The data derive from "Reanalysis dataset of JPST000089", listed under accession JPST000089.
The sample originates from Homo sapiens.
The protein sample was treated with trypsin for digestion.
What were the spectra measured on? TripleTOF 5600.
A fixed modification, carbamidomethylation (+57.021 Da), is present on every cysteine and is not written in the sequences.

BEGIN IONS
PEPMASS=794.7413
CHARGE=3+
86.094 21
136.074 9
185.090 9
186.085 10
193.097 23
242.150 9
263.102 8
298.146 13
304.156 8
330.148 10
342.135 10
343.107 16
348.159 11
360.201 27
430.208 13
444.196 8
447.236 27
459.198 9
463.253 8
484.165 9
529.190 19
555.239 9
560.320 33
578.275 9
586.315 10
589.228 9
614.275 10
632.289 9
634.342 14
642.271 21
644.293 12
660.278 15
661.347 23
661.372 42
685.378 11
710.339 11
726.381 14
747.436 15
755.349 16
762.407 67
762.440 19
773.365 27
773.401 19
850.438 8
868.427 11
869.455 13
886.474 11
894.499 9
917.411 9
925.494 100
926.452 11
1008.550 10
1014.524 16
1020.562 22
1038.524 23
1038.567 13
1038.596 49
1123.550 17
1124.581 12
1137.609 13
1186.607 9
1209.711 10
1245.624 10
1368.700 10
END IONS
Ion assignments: 360.201 is y3+ +GQR, 447.236 is y4+ +S, 560.320 is y5+ +I, 661.372 is y6+ +T, 762.407 is y7+ +T, 925.494 is y8+ +Y, 1038.567 is y9+ +L, 1137.609 is y10+ +V, 1368.700 is y12+ +CA, 660.278 is b7+, 773.365 is b8+ +L, 886.474 is b9+ +I, 1014.524 is b10+ +Q, 430.208 is y4-NH3+, 1020.562 is y9-H2O+, 642.271 is b7-H2O+, 755.349 is b8-H2O+, 868.427 is b9-H2O+, 632.289 is a7+, 242.150 is GAL internal, 86.094 is immonium L/I, 136.074 is immonium Y
Sequence: LSEDSGALIQCAVLYTTISGQR (prob. 90%)
Modifications: only the fixed ones; Calculated mass: 2381.1897 Da; From protein: Protein transport protein Sec24D (SEC24D, O94855); Location: 737-758; Species: Homo sapiens; Observed mass: 2381.202 Da